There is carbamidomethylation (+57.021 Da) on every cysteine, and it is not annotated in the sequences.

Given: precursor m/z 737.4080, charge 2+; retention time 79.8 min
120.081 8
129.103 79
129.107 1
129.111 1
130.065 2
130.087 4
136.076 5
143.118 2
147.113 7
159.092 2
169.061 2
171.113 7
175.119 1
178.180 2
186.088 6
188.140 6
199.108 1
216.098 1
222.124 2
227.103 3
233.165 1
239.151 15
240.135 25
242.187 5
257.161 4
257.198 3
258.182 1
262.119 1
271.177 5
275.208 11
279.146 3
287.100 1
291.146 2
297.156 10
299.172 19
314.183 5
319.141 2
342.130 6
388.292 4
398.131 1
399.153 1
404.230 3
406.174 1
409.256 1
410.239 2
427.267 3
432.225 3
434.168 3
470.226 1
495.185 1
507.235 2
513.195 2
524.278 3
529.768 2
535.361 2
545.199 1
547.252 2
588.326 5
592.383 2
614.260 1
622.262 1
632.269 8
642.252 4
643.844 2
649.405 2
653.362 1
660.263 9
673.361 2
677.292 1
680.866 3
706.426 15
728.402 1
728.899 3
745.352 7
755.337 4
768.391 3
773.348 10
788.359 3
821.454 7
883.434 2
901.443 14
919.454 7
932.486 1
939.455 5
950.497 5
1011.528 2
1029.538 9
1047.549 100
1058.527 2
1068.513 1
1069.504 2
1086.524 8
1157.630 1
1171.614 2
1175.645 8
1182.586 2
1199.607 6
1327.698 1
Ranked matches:
1. LGQKPEDGGGFLKK | 0.99
Mods: none
Chemical formula: C66H108N18O20
Share of listed intensity explained: 69%
Observed mass: 1472.801 Da
Peptide ends: one end was not made by the enzyme
Marked peaks: 1047.549 y10+, 129.103 y1-H2O+, 299.172 b3+, 706.426 y7+, 275.208 y2+, 1029.538 y10-H2O+, 1175.645 y11+, 1086.524 b11+, 120.081 Imm-F, 821.454 y8+, 147.113 y1+, 171.113 b2+, 1199.607 b12+, 342.130 internal-PED, 186.088 internal-GQ, 242.187 internal-LK, 588.326 y11++, 950.497 y9+, 314.183 internal-GQK, 271.177 a3+, 939.455 b10+, 257.161 internal-QK, 388.292 y3+, 130.087 y1-NH3+, 768.391 b7+, 227.103 internal-PE, 680.866 y13++, 257.198 y2-H2O+, 728.899 prec-NH3++, 427.267 b4+, 524.278 y10++, 1069.504 b11-NH3+, 513.195 internal-PEDGGG, 592.383 y5+, 319.141 internal-GGGF, 1171.614 a12+, 643.844 y12-NH3++, 1058.527 a11+, 535.361 y4+, 649.405 y6+, 410.239 b4-NH3+, 1182.586 b12-NH3+, 143.118 a2+, 1068.513 b11-H2O+, 399.153 internal-PEDG, 409.256 b4-H2O+, 728.402 prec-H2O++, 287.100 internal-DGGG, 653.362 b6+, 199.108 internal-PE-CO, 470.226 b10++, 1157.630 y11-H2O+, 932.486 y9-H2O+, 262.119 internal-GGF, 1327.698 b13+, 258.182 y2-NH3+

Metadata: The protein sample was treated with trypsin for digestion. Spectra were recorded on Orbitrap Fusion Lumos using HCD fragmentation.